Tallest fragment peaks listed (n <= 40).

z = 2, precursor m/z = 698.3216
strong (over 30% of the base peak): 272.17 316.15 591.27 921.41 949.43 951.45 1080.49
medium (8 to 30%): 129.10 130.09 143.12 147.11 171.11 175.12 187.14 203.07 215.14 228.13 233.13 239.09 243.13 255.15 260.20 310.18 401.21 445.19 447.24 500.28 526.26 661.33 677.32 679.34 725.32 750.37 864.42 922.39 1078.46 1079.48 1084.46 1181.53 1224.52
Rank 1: none found

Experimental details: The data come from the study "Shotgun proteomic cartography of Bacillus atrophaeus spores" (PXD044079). Species sampled: Bacillus atrophaeus ATCC 9372. Experimental condition: strain: ATCC 9372; material: spores; extract: SDS-PAGE single band, trypsin digest. For digestion, trypsin was used. Spectrometer: Q Exactive HF.